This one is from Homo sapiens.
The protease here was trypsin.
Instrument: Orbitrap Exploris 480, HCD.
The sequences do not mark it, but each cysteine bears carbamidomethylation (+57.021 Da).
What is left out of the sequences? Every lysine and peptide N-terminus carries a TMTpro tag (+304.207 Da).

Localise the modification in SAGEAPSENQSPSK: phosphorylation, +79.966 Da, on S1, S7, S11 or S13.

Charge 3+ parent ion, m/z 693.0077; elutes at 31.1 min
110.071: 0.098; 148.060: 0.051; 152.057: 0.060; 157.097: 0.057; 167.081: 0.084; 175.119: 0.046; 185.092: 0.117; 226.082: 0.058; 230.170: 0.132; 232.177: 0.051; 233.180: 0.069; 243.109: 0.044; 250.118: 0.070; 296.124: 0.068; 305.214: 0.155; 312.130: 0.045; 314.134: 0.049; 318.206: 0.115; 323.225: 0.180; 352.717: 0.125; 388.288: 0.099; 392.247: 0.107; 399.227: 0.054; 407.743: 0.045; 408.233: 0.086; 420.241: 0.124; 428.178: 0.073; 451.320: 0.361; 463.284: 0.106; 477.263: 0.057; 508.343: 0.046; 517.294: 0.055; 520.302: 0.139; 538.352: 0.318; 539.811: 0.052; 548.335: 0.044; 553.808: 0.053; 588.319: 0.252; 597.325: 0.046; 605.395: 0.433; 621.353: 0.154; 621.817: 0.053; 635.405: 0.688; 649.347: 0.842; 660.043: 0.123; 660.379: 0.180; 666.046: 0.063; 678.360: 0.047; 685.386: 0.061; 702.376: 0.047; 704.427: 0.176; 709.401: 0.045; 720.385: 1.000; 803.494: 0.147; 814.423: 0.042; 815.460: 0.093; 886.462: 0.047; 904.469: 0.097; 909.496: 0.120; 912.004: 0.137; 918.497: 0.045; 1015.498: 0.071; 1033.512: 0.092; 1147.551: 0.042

ion(s): y(3)++ at 318.206, y(2) at 538.352 and y(3) at 635.405 | fits: S11 | does not fit: S13. Ion(s) b(7) at 904.469, b(8) at 1033.512 and b(9) at 1147.551: match for S11, no match for S7. The ion evidence from b(3) at 520.302, b(4) at 649.347 and b(5) at 720.385 matches a modified S11 and not a modification on S1. S11 is the site: SAGEAPSENQS(+79.97)PSK.

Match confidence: secure
Peak annotations: b(5) (720.385), b(4) (649.347), y(3) (635.405), y(1) (451.320), y(2) (538.352), y(4)-H3PO4 (704.427), intact tag (305.214), a(4) (621.353), b(3) (520.302), y(4)-H3PO4++ (352.717), internal-PS (185.092), y(3)++ (318.206), b(1) (392.247), b(2) (463.284), b(7) (904.469), b(8) (1033.512), internal-PS-H2O (167.081), internal-PSEN (428.178), b(8)-H2O (1015.498), internal-PSE-H2O (296.124), internal-PS-CO (157.097), internal-PSE (314.134), b(5)-H2O (702.376), b(7)-H2O (886.462), internal-NQ (243.109), b(9) (1147.551)